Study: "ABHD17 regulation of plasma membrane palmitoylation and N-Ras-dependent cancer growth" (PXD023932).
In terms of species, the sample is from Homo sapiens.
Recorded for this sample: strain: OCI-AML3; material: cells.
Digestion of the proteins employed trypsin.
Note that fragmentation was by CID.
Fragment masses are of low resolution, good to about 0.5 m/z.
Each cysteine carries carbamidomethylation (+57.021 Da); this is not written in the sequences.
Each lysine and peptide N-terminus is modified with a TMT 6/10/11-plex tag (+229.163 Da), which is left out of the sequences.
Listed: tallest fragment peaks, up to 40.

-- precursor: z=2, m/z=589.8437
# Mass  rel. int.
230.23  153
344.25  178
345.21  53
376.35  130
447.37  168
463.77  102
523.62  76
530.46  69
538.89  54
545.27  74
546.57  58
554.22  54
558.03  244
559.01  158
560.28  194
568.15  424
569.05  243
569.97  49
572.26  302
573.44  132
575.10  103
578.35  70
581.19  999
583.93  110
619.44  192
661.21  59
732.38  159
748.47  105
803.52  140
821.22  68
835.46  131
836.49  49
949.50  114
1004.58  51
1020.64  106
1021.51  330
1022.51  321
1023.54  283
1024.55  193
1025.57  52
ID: NSETAAK
Confidence: 98%
Chemical formula: C44[13C]8H89N11[15N]2O17 | Intensity explained: 37% | Bond coverage: 5 of 6 | Protein match: AN1-type zinc finger protein 1 (ZFAND1, Q8TCF1) | Position in protein: 136-142 | Precursor neutral mass: 1177.673 Da | Residues the ladder does not order: T4-A5
Interpreted peaks: y1+ = 376.35 | y2+ = 447.37 | y4+ = 619.44 | y5+ = 748.47 | y6+ = 835.46 | b1+ = 344.25 | b3+ = 560.28 | b5+ = 732.38 | b6+ = 803.52 | precursor-H2O++ = 581.19 | y6+ 13C = 836.49